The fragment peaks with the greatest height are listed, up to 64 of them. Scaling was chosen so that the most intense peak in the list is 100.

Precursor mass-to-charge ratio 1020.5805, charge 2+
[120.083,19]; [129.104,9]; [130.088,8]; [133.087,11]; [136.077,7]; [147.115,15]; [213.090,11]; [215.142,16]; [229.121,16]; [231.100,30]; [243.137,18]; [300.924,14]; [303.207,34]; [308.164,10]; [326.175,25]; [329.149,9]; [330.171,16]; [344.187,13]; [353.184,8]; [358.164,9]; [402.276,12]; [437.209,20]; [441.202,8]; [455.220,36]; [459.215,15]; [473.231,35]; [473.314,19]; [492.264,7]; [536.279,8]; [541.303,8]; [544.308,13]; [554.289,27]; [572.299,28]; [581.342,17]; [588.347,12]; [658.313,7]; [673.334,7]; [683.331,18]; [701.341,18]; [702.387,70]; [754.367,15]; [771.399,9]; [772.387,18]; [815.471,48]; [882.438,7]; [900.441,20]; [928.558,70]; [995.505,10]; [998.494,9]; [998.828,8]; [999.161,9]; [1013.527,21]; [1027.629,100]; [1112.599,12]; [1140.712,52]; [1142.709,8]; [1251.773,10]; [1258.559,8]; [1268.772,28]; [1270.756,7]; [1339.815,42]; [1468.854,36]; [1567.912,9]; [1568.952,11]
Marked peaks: 147.115 -> y1 +K; 303.207 -> y3 +GV; 402.276 -> y4 +V; 473.314 -> y5 +A; 588.347 -> y6 +D; 702.387 -> y7 +N; 815.471 -> y8 +I; 928.558 -> y9 +L; 1027.629 -> y10 +V; 1140.712 -> y11 +I; 1268.772 -> y12 +Q; 1339.815 -> y13 +A; 1468.854 -> y14 +E; 1567.912 -> y15 +V; 243.137 -> b2 +EL; 344.187 -> b3 +T; 473.231 -> b4 +E; 572.299 -> b5 +V; 701.341 -> b6 +E; 772.387 -> b7 +A; 900.441 -> b8 +Q; 1013.527 -> b9 +I; 1112.599 -> b10 +V; 129.104 -> y1-H2O; 130.088 -> y1-NH3; 326.175 -> b3-H2O; 455.220 -> b4-H2O; 554.289 -> b5-H2O; 683.331 -> b6-H2O; 754.367 -> b7-H2O; 882.438 -> b8-H2O; 215.142 -> a2; 544.308 -> a5; 213.090 -> internal TE-H2O; 229.121 -> internal EV; 231.100 -> internal TE; 329.149 -> internal EAQ; 330.171 -> internal TEV; 358.164 -> internal EVE; 459.215 -> internal TEVE
Hits:
  ELTEVEAQIVLINDAVGVK (0.99)
PTMs: none
Molecular formula: C90H154N22O31
Precursor error: +15.4 ppm
Intensity explained: 81%
Bond coverage: 16 of 18
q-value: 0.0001
Source protein: Large ribosomal subunit protein bL25 (rplY, A0AAW9JXA6)
Species: Carnobacterium maltaromaticum
Residues the ladder does not order: E1-L2, G17-V18

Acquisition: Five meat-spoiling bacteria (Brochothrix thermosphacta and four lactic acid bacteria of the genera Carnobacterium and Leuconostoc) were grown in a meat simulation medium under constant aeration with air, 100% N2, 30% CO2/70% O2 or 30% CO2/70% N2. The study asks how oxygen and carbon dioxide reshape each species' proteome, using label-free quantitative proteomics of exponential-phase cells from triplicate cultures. Conditions of this sample: material: bacterial cells; medium: meat simulation medium; time: exponential growth phase. Cleaved with trypsin. Instrument = Q Exactive HF-X; fragmentation = HCD.